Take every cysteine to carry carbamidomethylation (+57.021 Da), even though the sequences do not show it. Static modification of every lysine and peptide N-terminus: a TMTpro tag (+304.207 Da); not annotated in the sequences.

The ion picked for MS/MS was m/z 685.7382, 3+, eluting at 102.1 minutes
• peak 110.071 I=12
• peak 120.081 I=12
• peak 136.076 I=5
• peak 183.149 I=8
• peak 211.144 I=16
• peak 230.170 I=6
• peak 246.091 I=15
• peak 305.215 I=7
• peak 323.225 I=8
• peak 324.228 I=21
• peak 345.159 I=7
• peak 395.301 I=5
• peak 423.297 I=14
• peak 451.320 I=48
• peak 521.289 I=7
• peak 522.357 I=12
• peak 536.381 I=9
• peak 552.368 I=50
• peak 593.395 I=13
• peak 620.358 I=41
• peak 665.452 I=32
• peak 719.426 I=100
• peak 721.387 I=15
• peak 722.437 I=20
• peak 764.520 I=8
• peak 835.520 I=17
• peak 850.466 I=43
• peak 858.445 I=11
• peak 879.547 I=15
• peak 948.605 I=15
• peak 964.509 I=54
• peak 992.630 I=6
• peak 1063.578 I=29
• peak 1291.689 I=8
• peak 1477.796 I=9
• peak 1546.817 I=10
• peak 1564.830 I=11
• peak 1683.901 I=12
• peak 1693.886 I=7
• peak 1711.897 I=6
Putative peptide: SEVVMNVLDVLTK (prob. 0.99)
Calculated monoisotopic mass: 2054.1943 Da; Share of listed intensity explained: 66%; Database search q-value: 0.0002; Protein: Adenylate cyclase type 8 (Adcy8, P40146); Taxon: Rattus norvegicus; Precursor neutral mass: 2054.193 Da
Labelled peaks: int(MN) 246.091, whole tag 305.215, y3-H2O^2 324.228, int(VMN) 345.159, y1 451.320, b2 521.289, y2 552.368, b3 620.358, y3 665.452, b4 719.426, y4 764.520, b5 850.466, y5 879.547, b6 964.509, y6 992.630, b7 1063.578, b9 1291.689

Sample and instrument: Organism(s): Rattus norvegicus. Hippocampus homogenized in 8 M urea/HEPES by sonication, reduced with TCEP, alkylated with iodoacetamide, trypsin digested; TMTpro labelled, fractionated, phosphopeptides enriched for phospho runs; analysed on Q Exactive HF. Conditions of this sample: material: hippocampus; time: young adult (8 weeks old at start); tmt mix: ethanol gavage and water gavage rats; fraction: 16. Proteolysis was carried out with trypsin. The data come from Q Exactive HF.